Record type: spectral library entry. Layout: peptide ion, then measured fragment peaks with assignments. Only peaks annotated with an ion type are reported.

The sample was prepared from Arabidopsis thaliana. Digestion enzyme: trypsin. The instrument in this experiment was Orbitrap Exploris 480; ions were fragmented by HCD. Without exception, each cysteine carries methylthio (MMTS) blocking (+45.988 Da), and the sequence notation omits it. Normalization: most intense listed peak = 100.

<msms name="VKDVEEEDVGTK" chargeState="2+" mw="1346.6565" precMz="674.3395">
<m_z>129.10 130.09 147.11 187.11 211.14 215.10 228.17 244.13 248.16 272.12 305.18 343.20 386.24 404.25 414.27 442.27 473.19 503.16 519.28 571.31 615.80 616.29 624.80 648.32 777.36 888.40 906.41 944.43 1005.48 1102.49 1120.50 1248.60</m_z>
<RelativeIntensity>100 3 8 2 3 3 13 2 3 6 13 13 2 20 3 3 2 3 6 2 4 3 30 6 11 4 22 7 17 6 63 2</RelativeIntensity>
<ion>"y1-18" "y1-17" "y1" "int. DV-28" "b2-17" "int. DV" "b2" "int. KD" "y2" "int. DVG" "y3" "b3" "y4-18" "y4" "a4" "b4" "int. DVEE" "int. EEED" "y5" "b5" "y11-18^2" "y11-17^2" "y11^2" "y6" "y7" "y8-18" "y8" "b8" "y9" "y10-18" "y10" "y11"</ion>
</msms>
Match confidence: 90%

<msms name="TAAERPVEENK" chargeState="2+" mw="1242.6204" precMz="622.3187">
<m_z>129.10 130.09 145.10 147.11 173.09 226.12 244.13 261.16 372.19 390.20 529.27 536.27 571.80 600.30 613.81 697.40 715.36 725.40 826.44 854.44 955.48 983.48 1000.50 1054.52 1071.55 1097.52</m_z>
<RelativeIntensity>100 25 80 47 60 39 30 54 12 12 27 18 13 13 29 16 19 22 19 66 36 95 12 28 31 39</RelativeIntensity>
<ion>"y1-18" "y1-17" "a2" "y1" "b2" "b3-18" "b3" "y2" "y3-18" "y3" "b5" "y9^2" "y10^2" "y5-18" "precursor-17^2" "a7" "y6" "b7" "a8" "b8" "a9" "b9" "y8" "y9-17" "y9" "b10"</ion>
</msms>
Match confidence: 99%

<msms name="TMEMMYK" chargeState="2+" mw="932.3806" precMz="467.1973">
<m_z>129.10 130.09 136.08 147.11 205.10 233.10 235.09 261.09 263.09 267.12 292.17 295.11 310.18 362.14 374.12 392.13 426.15 441.22 523.17 555.20 572.26 683.29 701.30 832.34</m_z>
<RelativeIntensity>25 14 19 32 100 31 3 46 6 8 8 3 55 5 12 39 3 27 3 3 25 21 73 22</RelativeIntensity>
<ion>"y1-18" "y1-17" "immonium Y" "y1" "a2" "b2" "int. MM-28" "int. ME" "int. MM" "int. MY-28" "y2-18" "int. MY" "y2" "b3" "int. MEM-18" "int. MEM" "int. MMY" "y3" "int. MEMM" "int. EMMY" "y4" "y5-18" "y5" "y6"</ion>
</msms>
Match confidence: 99%

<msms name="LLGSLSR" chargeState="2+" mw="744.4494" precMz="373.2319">
<m_z>158.09 173.13 175.12 199.18 201.12 227.18 245.13 262.15 345.18 358.21 375.24 462.27 501.28 502.27 519.29 632.38</m_z>
<RelativeIntensity>3 3 8 46 2 8 6 2 2 2 2 5 6 3 100 31</RelativeIntensity>
<ion>"y1-17" "int. SL-28" "y1" "a2" "int. SL" "b2" "y2-17" "y2" "int. GSLS" "y3-17" "y3" "y4" "y5-18" "y5-17" "y5" "y6"</ion>
</msms>
Match confidence: 98%